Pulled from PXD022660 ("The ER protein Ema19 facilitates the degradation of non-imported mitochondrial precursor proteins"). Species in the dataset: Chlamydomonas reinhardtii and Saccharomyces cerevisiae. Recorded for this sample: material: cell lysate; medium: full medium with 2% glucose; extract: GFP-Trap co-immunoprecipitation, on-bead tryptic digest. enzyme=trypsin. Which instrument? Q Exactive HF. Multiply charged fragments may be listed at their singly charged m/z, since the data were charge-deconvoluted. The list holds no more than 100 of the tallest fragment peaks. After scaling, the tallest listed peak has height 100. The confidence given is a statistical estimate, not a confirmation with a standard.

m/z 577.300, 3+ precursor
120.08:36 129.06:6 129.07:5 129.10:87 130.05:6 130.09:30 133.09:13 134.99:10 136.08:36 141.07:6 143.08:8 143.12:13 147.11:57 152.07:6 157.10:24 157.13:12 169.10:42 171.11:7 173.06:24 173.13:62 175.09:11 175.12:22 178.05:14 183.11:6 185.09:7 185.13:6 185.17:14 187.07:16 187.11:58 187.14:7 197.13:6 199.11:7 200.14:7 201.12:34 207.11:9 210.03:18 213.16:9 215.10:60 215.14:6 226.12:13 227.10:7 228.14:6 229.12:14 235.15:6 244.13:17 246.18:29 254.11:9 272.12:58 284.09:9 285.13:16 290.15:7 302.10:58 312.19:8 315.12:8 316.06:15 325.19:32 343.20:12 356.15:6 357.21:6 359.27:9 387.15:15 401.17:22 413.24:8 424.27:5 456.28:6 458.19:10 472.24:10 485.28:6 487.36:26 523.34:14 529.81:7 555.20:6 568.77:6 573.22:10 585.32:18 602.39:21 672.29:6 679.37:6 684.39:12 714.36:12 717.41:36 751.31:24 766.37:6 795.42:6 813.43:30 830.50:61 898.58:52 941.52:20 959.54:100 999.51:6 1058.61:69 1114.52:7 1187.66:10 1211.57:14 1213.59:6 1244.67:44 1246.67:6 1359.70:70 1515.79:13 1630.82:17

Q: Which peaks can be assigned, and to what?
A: y1-H2O+ = 129.10, y1-NH3+ = 130.09, y1+ = 147.11, int(GV) = 157.10, int(DG) = 173.06, int(LV-CO) = 185.17, int(GE) = 187.07, a2+ = 187.11, int(EV-CO) = 201.12, int(LV) = 213.16, b2+ = 215.10, int(EV) = 229.12, a3+ = 244.13, y2+ = 246.18, b3-H2O+ = 254.11, b3+ = 272.12, int(DGE-H2O) = 284.09, int(DGE) = 302.10, y3+ = 359.27, int(DGVD) = 387.15, int(VDGE) = 401.17, int(DKLV) = 456.28, int(LDDK) = 472.24, y4+ = 487.36, y9++ = 529.81, y10-H2O++ = 585.32, y5+ = 602.39, b7+ = 672.29, y6+ = 717.41, y7+ = 830.50, y8-H2O+ = 941.52, y8+ = 959.54, y9+ = 1058.61, y10+ = 1187.66, y11+ = 1244.67, y12+ = 1359.70, y14+ = 1515.79, y15+ = 1630.82

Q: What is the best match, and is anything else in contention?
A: VDGVDGEVELDDKLVK
P(correct): 99%

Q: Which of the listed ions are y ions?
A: y1, y2, y3, y4, y5, y6, y7, y8, y9, y10, y11, y12, y14 and y15.

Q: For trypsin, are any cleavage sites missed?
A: 1: after K13.

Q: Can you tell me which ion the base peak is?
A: That's y8+ at m/z 959.54, in other words the last 8 residues (ELDDKLVK), charge 1+.